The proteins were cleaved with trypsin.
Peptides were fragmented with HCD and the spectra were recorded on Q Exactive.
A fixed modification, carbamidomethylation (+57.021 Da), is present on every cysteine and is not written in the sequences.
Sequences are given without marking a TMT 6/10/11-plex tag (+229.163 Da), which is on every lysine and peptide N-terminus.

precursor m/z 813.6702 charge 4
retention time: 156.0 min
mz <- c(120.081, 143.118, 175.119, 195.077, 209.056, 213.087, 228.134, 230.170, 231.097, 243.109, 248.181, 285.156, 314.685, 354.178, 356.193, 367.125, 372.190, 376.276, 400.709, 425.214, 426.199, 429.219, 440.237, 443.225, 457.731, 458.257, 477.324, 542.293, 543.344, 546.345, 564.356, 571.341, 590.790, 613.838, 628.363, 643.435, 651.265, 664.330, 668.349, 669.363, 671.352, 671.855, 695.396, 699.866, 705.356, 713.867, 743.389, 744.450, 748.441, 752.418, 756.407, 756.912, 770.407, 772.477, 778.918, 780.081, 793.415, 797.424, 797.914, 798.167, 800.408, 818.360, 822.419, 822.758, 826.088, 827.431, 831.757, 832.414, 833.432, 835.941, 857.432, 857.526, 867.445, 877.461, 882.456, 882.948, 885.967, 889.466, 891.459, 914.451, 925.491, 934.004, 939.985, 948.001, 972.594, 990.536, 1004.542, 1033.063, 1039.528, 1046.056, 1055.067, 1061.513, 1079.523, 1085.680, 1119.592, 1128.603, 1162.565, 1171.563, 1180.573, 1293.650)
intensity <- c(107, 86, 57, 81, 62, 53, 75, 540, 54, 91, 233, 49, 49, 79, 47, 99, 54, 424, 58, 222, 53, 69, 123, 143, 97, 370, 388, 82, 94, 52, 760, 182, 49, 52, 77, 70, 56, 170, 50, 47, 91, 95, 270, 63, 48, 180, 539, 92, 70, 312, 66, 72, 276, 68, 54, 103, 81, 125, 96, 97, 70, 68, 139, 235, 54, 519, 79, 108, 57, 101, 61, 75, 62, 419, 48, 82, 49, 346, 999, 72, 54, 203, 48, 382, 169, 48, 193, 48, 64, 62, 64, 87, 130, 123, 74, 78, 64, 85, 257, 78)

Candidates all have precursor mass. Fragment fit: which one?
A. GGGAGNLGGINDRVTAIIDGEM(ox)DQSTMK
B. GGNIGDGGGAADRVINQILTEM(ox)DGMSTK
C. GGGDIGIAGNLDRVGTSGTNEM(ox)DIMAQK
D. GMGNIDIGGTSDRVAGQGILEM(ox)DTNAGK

The answer is GGNIGDGGGAADRVINQILTEM(ox)DGMSTK, option B. Matched b and y ions: 3 for A, 23 for B, 1 for C and 1 for D.

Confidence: 0.90
Annotated peaks:
mz,ion
376.276,y1
477.324,y2
564.356,y3
695.396,y4
752.418,y5
867.445,y6
458.257,b3
571.341,b4
628.363,b5
743.389,b6
800.408,b7
857.432,b8
914.451,b9
1171.563,b12
664.330,b13²⁺
713.867,b14²⁺
770.407,b15²⁺
827.431,b16²⁺
891.459,b17²⁺
948.001,b18²⁺
1004.542,b19²⁺
1055.067,b20²⁺
1119.592,b21²⁺
546.345,y3-H2O
1079.523,y8-CH4SO
1180.573,y9-CH4SO
1293.650,y10-CH4SO
705.356,b14-NH3²⁺
882.456,b17-H2O²⁺
882.948,b17-NH3²⁺
1046.056,b20-H2O²⁺
543.344,a4
213.087,int. TE-H2O
228.134,int. NI
231.097,int. TE
243.109,int. NQ
285.156,int. GNI
356.193,int. INQ
230.170,cleaved tag